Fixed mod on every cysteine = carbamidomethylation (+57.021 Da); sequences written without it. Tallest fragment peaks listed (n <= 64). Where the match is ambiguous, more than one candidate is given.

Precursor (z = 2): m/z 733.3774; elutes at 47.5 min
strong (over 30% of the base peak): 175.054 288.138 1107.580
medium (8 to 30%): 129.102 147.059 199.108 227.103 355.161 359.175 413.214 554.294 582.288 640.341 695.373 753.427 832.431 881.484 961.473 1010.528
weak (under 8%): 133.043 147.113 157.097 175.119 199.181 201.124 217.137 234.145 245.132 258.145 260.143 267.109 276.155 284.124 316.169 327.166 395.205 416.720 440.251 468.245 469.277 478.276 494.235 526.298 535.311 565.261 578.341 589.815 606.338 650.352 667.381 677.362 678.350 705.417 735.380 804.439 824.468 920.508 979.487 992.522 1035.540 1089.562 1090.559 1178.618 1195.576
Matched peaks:
147.113: y(1) +K
276.155: y(2) +E
413.214: y(3) +H
526.298: y(4) +I
640.341: y(5) +N
753.427: y(6) +L
824.468: y(7) +A
881.484: y(8) +G
1010.528: y(9) +E
1107.580: y(10) +P
554.294: y(10)^2+
1178.618: y(11) +A
589.815: y(11)^2+
175.054: b(1) +(+43.01)-M
288.138: b(2) +L
359.175: b(3) +A
129.102: y(1)-H2O
258.145: y(2)-H2O
395.205: y(3)-H2O
992.522: y(9)-H2O
1089.562: y(10)-H2O
1090.559: y(10)-NH3
1035.540: b(10)-H2O
147.059: a(1)
260.143: a(2)
199.108: int PE-CO
227.103: int PE
267.109: int HE
284.124: int PEG
355.161: int APEG
468.245: int PEGAL
478.276: int LNIH
494.235: int NIHE
582.288: int PEGALN
Candidate sequences:
#1 (+43.01)-MLAPEGALNIHEK (confidence 0.99)
Modified residues: carbamylation on the N-terminus
Chemical formula: C63H104N18O20S
Precursor mass error: +0.5 ppm
Share of listed intensity explained: 81%
Bonds covered: 12 of 12
Order taken from the database: none

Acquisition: Organism: Homo sapiens. Experimental condition: clinical group: histologically normal; time: adult; material: monocytes; extract: basic reversed-phase peptide fractionation; method: basic reversed-phase fractionation, LTQ Orbitrap Elite; fraction: 10. Digest: trypsin. Fragmented by HCD.